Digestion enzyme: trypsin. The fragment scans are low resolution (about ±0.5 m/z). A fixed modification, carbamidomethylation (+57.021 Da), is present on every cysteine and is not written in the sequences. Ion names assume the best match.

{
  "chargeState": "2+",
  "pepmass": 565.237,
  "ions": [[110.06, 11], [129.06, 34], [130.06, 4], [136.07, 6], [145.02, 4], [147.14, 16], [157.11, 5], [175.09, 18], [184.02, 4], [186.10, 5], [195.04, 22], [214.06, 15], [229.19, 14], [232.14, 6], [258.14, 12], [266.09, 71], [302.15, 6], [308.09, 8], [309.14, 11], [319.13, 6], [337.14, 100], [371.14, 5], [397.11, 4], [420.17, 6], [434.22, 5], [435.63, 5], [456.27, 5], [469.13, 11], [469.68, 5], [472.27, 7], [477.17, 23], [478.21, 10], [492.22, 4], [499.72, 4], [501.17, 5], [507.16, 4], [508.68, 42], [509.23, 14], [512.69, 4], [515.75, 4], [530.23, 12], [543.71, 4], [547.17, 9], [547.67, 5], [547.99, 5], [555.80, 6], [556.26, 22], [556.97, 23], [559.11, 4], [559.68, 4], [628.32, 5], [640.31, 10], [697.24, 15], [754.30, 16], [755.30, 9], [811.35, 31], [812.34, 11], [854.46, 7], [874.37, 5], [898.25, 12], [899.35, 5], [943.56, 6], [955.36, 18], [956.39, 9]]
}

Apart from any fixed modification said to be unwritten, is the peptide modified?
No reportable modification.

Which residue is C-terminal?
Arginine [R].

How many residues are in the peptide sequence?
13 residues.

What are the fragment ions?
y4: 420.17
y5: 477.17
y6: 640.31
y7: 697.24
y8: 754.30
y9: 811.35
y10: 898.25
b3: 232.14
b4: 319.13
y11-H2O++: 469.13
b3-H2O: 214.06
b7-H2O: 472.27
a2: 147.14
b2 or y1: 175.09
y11 or b12: 955.36
parent-H2O++: 556.26
immonium Y: 136.07
y8 13C: 755.30
y9 13C: 812.34
y10 13C: 899.35

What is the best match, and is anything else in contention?
SSGSGGGYGGGMR - 0.99

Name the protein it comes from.
Keratin, type I cytoskeletal 15 (KRT15, P19012), residues 53 to 65.

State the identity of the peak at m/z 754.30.
At m/z 754.30 the ion is y8, which denotes the last 8 residues (GGYGGGMR), charge 1+.